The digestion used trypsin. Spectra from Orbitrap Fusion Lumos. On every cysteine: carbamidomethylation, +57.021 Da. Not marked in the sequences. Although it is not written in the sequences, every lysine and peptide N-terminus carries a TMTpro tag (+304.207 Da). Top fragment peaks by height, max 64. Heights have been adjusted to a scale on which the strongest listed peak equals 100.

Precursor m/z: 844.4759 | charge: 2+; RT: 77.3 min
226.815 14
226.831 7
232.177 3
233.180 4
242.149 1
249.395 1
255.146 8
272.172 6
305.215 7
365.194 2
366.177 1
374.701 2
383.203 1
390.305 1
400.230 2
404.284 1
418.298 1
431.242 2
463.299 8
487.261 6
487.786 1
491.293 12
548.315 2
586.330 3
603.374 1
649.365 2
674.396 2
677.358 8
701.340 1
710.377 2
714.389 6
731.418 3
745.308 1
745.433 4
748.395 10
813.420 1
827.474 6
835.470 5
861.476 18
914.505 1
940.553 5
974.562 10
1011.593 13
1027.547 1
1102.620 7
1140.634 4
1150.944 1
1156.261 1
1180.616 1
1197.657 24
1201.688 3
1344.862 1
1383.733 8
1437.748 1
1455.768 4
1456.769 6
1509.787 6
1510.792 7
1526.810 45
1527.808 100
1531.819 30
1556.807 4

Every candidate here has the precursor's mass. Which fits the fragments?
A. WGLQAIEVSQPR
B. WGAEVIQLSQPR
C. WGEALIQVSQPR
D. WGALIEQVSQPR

(C)
Number of matched b and y ions: 11 for A, 10 for B, 18 for C and 12 for D.

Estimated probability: 99%
Marked peaks:
y11	1197.66
b5	861.48
y9	1011.59
b1	491.29
b6	974.56
b4	748.40
a1	463.30
y2-NH3	255.15
b3	677.36
cleaved tag	305.22
b7	1102.62
y4	487.26
y2	272.17
y6	714.39
y7	827.47
precursor-H2O++	835.47
y8	940.55
y10	1140.63
y5	586.33
b8	1201.69
b2	548.32
y3	400.23
a3	649.37
y3-NH3	383.20